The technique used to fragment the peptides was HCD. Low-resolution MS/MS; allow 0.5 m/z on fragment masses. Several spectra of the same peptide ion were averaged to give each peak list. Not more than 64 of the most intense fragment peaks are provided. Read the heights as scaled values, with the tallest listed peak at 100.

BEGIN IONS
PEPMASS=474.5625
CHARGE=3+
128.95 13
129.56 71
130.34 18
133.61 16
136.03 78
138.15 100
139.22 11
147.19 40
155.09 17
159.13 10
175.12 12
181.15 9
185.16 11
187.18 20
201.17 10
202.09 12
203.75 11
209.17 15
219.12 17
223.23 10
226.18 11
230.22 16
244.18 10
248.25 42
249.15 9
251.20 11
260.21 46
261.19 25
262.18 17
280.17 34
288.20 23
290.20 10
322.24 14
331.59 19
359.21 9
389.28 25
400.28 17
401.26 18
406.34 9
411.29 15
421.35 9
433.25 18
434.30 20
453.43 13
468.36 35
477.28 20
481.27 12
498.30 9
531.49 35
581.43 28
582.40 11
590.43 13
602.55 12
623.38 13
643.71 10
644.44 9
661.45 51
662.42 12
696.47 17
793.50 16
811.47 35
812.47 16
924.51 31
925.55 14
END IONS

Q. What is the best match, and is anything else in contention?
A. AM(ox)AAHLDDLGYTK (0.99)

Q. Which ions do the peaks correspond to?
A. 136.03 imm(Y) | 147.19 y1 | 201.17 b2-H2O | 219.12 b2 | 230.22 y2-H2O | 248.25 y2 | 290.20 b3 | 406.34 y7²⁺ | 411.29 y3 | 421.35 b8²⁺ | 468.36 y4 | 498.30 b5 | 531.49 y9²⁺ | 581.43 y5 | 582.40 y5 isotope | 602.55 y11²⁺ | 696.47 y6 | 811.47 y7 | 812.47 y7 isotope | 924.51 y8 | 925.55 y8 isotope

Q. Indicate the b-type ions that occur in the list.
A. b2, b3, b5 and b8.